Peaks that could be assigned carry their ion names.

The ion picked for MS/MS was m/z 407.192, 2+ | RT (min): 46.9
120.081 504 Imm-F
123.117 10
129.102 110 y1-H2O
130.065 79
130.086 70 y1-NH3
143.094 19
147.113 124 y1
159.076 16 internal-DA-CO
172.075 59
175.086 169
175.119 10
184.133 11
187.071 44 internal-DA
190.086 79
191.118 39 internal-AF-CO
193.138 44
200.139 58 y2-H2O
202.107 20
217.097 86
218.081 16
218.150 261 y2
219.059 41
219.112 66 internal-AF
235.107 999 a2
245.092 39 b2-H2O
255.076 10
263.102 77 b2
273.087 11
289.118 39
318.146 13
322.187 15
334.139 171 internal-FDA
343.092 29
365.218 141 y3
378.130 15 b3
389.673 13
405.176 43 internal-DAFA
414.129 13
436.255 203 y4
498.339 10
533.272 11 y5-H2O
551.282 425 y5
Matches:
1. DFDAFAK (0.99)
Molecular formula: C38H52N8O12 | Share of listed intensity explained: 81% | Cleavages seen: 5 of 6 | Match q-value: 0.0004 | Organism: Candidatus Thiodictyon

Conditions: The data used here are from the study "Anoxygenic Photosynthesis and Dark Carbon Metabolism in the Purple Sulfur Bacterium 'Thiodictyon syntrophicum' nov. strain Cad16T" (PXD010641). Taxon: Candidatus Thiodictyon syntrophicum str. Cad16. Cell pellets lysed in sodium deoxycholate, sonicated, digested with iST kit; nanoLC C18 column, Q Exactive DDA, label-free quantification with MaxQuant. Sample conditions: strain: Cad16T; genome: GCA_002813775.1; material: cells from in situ dialysis bag culture; medium: autotrophic Pfennig's medium II; setting: Lake Cadagno chemocline, in situ. Protease used: trypsin. Which instrument and fragmentation? Q Exactive and HCD.